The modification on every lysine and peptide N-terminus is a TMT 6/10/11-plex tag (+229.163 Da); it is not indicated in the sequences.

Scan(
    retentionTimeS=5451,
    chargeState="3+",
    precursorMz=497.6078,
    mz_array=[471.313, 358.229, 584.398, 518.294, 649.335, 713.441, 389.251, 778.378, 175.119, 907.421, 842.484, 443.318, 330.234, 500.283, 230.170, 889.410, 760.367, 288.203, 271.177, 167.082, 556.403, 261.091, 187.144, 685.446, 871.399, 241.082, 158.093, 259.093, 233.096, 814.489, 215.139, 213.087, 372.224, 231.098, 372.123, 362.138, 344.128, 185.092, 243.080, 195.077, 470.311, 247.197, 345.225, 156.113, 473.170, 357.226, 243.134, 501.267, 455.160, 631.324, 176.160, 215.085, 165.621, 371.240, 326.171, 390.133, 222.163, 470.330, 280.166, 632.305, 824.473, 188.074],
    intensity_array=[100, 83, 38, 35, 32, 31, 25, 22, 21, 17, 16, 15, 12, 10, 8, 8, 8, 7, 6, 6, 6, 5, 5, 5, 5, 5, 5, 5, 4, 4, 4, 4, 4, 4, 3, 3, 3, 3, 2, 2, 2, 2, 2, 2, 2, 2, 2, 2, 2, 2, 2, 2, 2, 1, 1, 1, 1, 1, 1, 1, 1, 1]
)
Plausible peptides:
#1 QLLEEMETLR | 99%
Molecular formula: C61[13C]4H112N15[15N]O21S | Monoisotopic mass: 1489.8013 Da | Share of listed intensity explained: 94% | Backbone bonds with an ion: 9 of 9 | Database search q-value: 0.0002 | Protein: RH45712p (dokb, Q9VU75) | Precursor neutral mass: 1489.802 Da | Order not shown by the fragments: none
Fragment assignments: 175.119 is y1, 288.203 is y2, 389.251 is y3, 518.294 is y4, 649.335 is y5, 778.378 is y6, 907.421 is y7, 358.229 is b1, 471.313 is b2, 584.398 is b3, 713.441 is b4, 842.484 is b5, 158.093 is y1-NH3, 271.177 is y2-NH3, 371.240 is y3-H2O, 372.224 is y3-NH3, 500.283 is y4-H2O, 501.267 is y4-NH3, 631.324 is y5-H2O, 632.305 is y5-NH3, 760.367 is y6-H2O, 889.410 is y7-H2O, 824.473 is b5-H2O, 330.234 is a1, 443.318 is a2, 556.403 is a3, 685.446 is a4, 814.489 is a5, 187.144 is TL-CO internal, 213.087 is ET-H2O internal, 215.139 is TL internal, 231.098 is ET internal, 233.096 is EM-CO internal, 241.082 is EE-H2O internal, 243.080 is EM-H2O internal, 243.134 is LE internal, 259.093 is EE internal, 261.091 is EM internal, 344.128 is MET-H2O internal, 362.138 is MET internal, 372.123 is EEM-H2O internal, 390.133 is EEM internal, 230.170 is whole tag

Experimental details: organism=Drosophila melanogaster. Conditions of this sample: run type: fraction series; strain: w1118; material: thorax (skeletal muscle), male; mixed conditions: age 1 week and 8 weeks; fraction: 15. The sample was digested using trypsin. The instrument in this experiment was Orbitrap Fusion; ions were fragmented by HCD.